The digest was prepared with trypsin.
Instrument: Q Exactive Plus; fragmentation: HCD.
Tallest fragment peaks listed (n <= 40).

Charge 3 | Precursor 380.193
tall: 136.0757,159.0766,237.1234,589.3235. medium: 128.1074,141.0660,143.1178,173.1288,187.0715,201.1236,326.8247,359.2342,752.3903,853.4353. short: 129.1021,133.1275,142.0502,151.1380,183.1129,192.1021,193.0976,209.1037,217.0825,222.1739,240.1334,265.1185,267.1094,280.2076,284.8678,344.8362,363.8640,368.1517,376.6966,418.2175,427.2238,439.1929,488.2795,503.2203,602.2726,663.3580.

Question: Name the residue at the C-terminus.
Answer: Lysine, i.e. K.

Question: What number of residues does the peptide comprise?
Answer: Residue count: 10.

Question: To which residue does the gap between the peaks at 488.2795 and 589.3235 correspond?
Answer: A difference of 101.0440 is observed; it matches threonine (T), residue mass 101.0477.

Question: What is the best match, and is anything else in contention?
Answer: DAVTYTEHAK(+4.03)
Confidence in the match: 99%

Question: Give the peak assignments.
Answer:
m/z 133.1275: y1-H2O
m/z 136.0757: immonium Y
m/z 151.1380: y1
m/z 159.0766: a2
m/z 173.1288: internal-VT-CO
m/z 183.1129: internal-VT-H2O
m/z 187.0715: b2
m/z 201.1236: internal-VT
m/z 209.1037: internal-HA
m/z 222.1739: y2
m/z 237.1234: internal-TY-CO
m/z 265.1185: internal-TY
m/z 267.1094: internal-EH
m/z 359.2342: y3
m/z 376.6966: y6++
m/z 418.2175: y7-H2O++
m/z 427.2238: y7++
m/z 439.1929: internal-TEHA
m/z 488.2795: y4
m/z 589.3235: y5
m/z 752.3903: y6
m/z 853.4353: y7

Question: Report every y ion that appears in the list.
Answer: y1, y2, y3, y4, y5, y6 and y7.

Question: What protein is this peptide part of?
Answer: Histone H4 (H4C1, P62805), residues 69 to 78.